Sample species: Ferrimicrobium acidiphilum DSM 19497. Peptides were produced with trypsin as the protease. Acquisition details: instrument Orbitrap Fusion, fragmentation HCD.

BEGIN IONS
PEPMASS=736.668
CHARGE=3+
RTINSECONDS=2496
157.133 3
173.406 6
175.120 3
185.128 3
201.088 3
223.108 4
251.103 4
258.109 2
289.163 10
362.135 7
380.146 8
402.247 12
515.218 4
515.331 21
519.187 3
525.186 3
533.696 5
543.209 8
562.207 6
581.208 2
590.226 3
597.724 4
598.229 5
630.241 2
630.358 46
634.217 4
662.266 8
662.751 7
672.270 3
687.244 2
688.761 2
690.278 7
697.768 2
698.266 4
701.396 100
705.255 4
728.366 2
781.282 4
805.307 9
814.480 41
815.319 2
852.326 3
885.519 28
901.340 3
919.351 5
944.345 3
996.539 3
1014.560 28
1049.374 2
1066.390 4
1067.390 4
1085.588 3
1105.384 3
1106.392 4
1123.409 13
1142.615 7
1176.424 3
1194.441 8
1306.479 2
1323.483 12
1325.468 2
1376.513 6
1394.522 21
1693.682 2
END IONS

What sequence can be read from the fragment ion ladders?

The precursor sits at m/z 736.668 with charge 3+, so the neutral mass is 2206.982 Da.

Take water plus a proton (19.018) as the start and read the y series from the C-terminus:
y1 175.120: +156.102 = R
y2 289.163: +114.043 = N
y3 402.247: +113.084 = L/I
y4 515.331: +113.084 = L/I
y5 630.358: +115.027 = D
y6 701.396: +71.038 = A
y7 814.480: +113.084 = L/I
y8 885.519: +71.039 = A
y9 1014.560: +129.041 = E
y10 1085.588: +71.028 = A
y11 1142.615: +57.027 = G
Beyond the last y ion, up to the whole peptide (MH+): 1065.37 = an unread stretch

In the b series, reading runs from the N-terminus and begins at a proton (1.007):
b2 251.103: +250.096 = possibly S + Y (order not shown)
b3 380.146: +129.043 = E
b4 543.209: +163.063 = Y
b5 690.278: +147.069 = F
b6 805.307: +115.029 = D
b 919.351: +114.044 = possibly N, or G + G
b 1066.390: +147.039 = M(+15.99)
b 1123.409: +57.019 = G
b 1194.441: +71.032 = A
b 1323.483: +129.042 = E
b 1394.522: +71.039 = A
b 1693.682: +299.160 = possibly L/I + W (order not shown)

Reading, N- to C-terminus: [250.096 Da]EYFD[114.044 Da]M[+15.9949]GAEALADLLNR (unresolved stretches are given as masses). L is written for L/I.

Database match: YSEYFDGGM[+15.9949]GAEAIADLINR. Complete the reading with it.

250.096: YS, 250.095 by calculation
114.044: GG, 114.043 by calculation
Whole peptide: calculated 2206.984 Da, measured 2206.982.

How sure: 0.99
Assigned peaks: internal AI-CO (157.133), y1 (175.120), internal AI (185.128), internal AE (201.088), a2 (223.108), b2 (251.103), internal GAE (258.109), y2 (289.163), b3-H2O (362.135), b3 (380.146), y3 (402.247), a4 (515.218), y4 (515.331), b4 (543.209), y5 (630.358), b5-H2O (672.270), b5 (690.278), y6 (701.396), b6 (805.307), y7 (814.480), y8 (885.519), b8-H2O (901.340), b8 (919.351), y9-H2O (996.539), y9 (1014.560), b9 (1066.390), b9 M+1 (1067.390), y10 (1085.588), b10-H2O (1105.384), b10 (1123.409), y11 (1142.615), b11-H2O (1176.424), b11 (1194.441), b12 (1323.483), b13-H2O (1376.513), b13 (1394.522), b16 (1693.682)